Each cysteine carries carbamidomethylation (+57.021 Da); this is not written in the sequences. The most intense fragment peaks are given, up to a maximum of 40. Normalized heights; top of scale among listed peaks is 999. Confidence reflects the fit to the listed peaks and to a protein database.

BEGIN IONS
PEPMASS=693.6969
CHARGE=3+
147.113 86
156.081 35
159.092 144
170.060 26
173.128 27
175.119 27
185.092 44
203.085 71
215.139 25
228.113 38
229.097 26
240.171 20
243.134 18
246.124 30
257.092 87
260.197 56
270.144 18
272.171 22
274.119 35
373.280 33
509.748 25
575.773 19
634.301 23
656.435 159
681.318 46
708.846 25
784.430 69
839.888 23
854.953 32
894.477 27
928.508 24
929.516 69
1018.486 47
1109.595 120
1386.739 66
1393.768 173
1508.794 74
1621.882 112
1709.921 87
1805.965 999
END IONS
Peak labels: y1 147.11; y2 260.20; y3 373.28; y6 656.44; y13 1393.77; y14 1508.79; y15 1621.88; y16++ 854.95; y17 1805.97; b2 274.12; y17-H2O++ 894.48; a2 246.12; int(SP) 185.09; int(PNPEKD) 681.32; imm W 159.09
Plausible peptides:
  WSPSLDGPNPEKDPSVLIK	near certain, 99%
PTMs: none | Theoretical neutral mass: 2078.0684 Da | Matched intensity: 66% | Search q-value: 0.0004 | Species: Mus musculus | Specificity: one end was not made by the enzyme | Order taken from the database: W1-S2, G7-D13, P14-V16

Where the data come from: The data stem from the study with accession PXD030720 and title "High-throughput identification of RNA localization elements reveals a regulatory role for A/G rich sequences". The sample is from Mus musculus. Sample conditions: material: RNA pull-down eluate from differentiated neuronal cell lysate; extract: desthiobiotinylated RNA affinity purification. Digestion protease: trypsin. Instrument | Q Exactive HF. Fragment m/z values are singly charged equivalents where a charge could be assigned, and as recorded otherwise.